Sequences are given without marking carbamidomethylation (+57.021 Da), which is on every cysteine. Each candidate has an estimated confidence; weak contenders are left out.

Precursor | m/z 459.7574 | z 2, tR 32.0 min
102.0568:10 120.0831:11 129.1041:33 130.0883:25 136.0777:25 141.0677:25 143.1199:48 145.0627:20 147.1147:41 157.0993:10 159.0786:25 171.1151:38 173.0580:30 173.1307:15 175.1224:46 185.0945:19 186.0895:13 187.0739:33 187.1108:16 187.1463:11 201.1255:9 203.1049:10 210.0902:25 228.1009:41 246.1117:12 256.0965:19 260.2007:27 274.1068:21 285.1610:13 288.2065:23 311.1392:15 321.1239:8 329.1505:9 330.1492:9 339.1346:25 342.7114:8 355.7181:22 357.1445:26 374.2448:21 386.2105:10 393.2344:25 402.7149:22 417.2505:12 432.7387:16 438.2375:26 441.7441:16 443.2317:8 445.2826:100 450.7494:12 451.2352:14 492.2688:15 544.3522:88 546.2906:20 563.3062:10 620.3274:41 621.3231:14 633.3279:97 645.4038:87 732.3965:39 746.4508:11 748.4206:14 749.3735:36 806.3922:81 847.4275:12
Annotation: 129.10 = y1-H2O; 130.09 = y1-NH3; 145.06 = a2; 147.11 = y1; 173.06 = b2; 246.11 = a3; 256.10 = b3-H2O; 260.20 = y2; 274.11 = b3; 285.16 = internal VAN; 357.14 = b4-H2O; 374.24 = y3; 386.21 = internal TVAN; 393.23 = y8-H2O(2+); 445.28 = y4; 450.75 = p-H2O(2+); 544.35 = y5; 645.40 = y6; 746.45 = y7
Peptide: N(deam)GTTVANLK (confidence 98%)
Mods: deamidation on N1 | Elemental formula: C38H67N11O15 | Precursor mass error: +20.0 ppm | Bond coverage: 7 of 8 | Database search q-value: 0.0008 | Protein match: Peptidoglycan hydrolase (RAK27_15350, A0AAW9KA68) | Organism: Carnobacterium maltaromaticum | Precursor neutral mass: 917.500 Da | Residues whose order the peaks leave open: N1-G2

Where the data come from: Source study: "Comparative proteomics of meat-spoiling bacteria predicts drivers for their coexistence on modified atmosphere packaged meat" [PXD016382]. Enzymatic digestion was performed using trypsin. The measurements used Q Exactive HF-X as the mass spectrometer and HCD for fragmentation.